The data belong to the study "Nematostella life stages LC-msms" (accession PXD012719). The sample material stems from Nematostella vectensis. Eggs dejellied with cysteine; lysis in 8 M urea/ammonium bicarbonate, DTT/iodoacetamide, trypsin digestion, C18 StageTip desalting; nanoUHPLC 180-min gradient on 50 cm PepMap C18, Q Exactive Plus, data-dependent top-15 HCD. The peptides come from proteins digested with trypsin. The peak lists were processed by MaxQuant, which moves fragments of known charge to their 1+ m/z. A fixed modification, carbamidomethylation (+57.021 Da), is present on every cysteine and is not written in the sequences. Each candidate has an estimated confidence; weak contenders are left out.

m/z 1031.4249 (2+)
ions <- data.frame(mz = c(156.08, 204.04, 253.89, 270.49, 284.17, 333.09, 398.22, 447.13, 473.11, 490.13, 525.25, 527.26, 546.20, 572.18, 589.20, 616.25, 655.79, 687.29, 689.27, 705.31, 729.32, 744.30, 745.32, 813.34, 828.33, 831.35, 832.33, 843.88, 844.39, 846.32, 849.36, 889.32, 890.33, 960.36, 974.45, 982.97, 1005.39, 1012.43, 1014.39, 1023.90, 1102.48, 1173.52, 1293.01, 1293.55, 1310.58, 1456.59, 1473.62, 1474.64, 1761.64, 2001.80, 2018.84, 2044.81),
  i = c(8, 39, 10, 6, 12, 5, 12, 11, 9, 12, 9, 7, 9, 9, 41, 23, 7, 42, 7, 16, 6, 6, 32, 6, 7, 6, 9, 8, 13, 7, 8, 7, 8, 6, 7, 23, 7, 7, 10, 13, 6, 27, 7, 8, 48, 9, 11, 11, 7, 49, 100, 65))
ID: [Carbamyl]-CGDNVYHAEEVSMENHK
Probability: 75%
Competing matches: another sequence or form, probability 25%
Observed mass: 2060.835 Da
Matched peaks:
b1 204.04
y2 284.17
y3 398.22
b4-NH3 473.11
b4 490.13
y4 527.26
b5-NH3 572.18
b5 589.20
y11^2 655.79
y6 745.32
y14^2 843.88
y7 844.39
b7 889.32
b7+i 890.33
b8 960.36
y9 1102.48
y10 1173.52
y11-NH3 1293.55
y11 1310.58
y12-NH3 1456.59
y12 1473.62
b15-NH3 1761.64